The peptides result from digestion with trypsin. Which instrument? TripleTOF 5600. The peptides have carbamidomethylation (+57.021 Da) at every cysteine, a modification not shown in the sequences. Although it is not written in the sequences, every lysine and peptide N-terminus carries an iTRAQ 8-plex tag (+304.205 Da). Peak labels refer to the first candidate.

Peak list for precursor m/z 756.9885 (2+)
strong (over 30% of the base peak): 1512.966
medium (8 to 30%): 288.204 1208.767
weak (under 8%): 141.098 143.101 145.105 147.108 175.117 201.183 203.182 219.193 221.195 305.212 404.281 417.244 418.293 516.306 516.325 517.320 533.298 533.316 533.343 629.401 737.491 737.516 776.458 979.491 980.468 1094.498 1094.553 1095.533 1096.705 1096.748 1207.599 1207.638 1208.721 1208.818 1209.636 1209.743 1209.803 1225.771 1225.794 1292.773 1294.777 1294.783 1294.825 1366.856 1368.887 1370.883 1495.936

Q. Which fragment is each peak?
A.
* 175.117 = y1 +R
* 288.204 = y2 +L
* 417.244 = y3 +E
* 516.306 = y4 +V
* 629.401 = y5 +L
* 776.458 = y6 +F
* 737.516 = b1 +K
* 1096.748 = b4 +FLV
* 1225.771 = b5 +E
* 1208.767 = b5-NH3
* 1512.966 = precursor
* 305.212 = whole tag

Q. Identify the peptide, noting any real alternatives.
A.
1. KFLVELR - 0.99

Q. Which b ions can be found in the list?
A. b1, b4 and b5.

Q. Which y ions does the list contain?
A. y1, y2, y3, y4, y5 and y6.